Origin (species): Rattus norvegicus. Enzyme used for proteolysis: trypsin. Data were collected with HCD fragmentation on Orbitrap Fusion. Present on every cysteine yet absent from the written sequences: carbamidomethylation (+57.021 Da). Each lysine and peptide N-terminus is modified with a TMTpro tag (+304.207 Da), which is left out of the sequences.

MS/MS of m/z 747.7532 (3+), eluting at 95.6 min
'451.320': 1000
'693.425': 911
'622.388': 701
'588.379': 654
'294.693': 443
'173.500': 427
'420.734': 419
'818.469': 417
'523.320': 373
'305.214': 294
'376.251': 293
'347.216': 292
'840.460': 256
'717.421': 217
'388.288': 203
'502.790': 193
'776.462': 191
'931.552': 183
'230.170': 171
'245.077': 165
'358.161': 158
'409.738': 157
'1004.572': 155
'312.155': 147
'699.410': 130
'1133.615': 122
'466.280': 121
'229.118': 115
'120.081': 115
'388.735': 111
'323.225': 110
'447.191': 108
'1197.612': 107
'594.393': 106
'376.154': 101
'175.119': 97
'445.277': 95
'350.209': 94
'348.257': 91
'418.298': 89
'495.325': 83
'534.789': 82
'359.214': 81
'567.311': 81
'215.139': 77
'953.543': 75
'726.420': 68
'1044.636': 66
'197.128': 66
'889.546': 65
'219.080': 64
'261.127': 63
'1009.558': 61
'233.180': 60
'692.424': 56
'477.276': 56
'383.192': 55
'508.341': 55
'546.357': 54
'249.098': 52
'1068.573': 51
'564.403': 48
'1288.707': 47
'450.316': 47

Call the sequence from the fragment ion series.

Precursor neutral mass is 2240.238 Da (m/z 747.7532, charge state 3+).

The y ladder begins at 19.018 (water plus a proton) and is read from the C-terminus:
y1 451.320: +432.302 = K(+304.21)
y2 588.379: +137.059 = H
y3 717.421: +129.042 = E
y4 818.469: +101.048 = T
y5 931.552: +113.083 = L/I
y6 1044.636: +113.084 = L/I
y8 1288.707: +244.071 = a gap that may be D + E, or M(+15.99) + P (this step gives no order)
Final y -> MH+: 952.54 = a gap that this step does not resolve

b-ion series, N-terminus onward, starting at 1.007 (a proton):
b1 376.251: +375.244 = A with the terminal +304.21
b2 523.320: +147.069 = F
b3 622.388: +99.068 = V
b4 693.425: +71.037 = A
b5 840.460: +147.035 = M(+15.99)
b6 953.543: +113.083 = L/I
b7 1068.573: +115.030 = D
b8 1197.612: +129.039 = E

Match: AFVAM(ox)LDELLTEHK, calculated mass 2240.237 Da. The steps do not tell L from I, so the letters chosen there are not shown by the ladders.

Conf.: 99%
Peak assignments: 451.320 [y1], 588.379 [y2], 294.693 [y2++], 717.421 [y3], 359.214 [y3++], 818.469 [y4], 409.738 [y4++], 931.552 [y5], 466.280 [y5++], 1044.636 [y6], 1288.707 [y8], 376.251 [b1], 523.320 [b2], 622.388 [b3], 693.425 [b4], 840.460 [b5], 953.543 [b6], 1068.573 [b7], 1197.612 [b8], 699.410 [y3-H2O], 350.209 [y3-H2O++], 776.462 [b5-CH4SO], 889.546 [b6-CH4SO], 1004.572 [b7-CH4SO], 1133.615 [b8-CH4SO], 348.257 [a1], 495.325 [a2], 594.393 [a3], 726.420 [p-CH4SO+++], 197.128 [LT-H2O internal], 215.139 [LT internal], 219.080 [AM(ox) internal], 229.118 [LD internal], 245.077 [DE internal], 261.127 [M(ox)L internal], 358.161 [LDE internal], 376.154 [M(ox)LD internal], 447.191 [AM(ox)LD internal], 120.081 [F immonium], 305.214 [cleaved tag]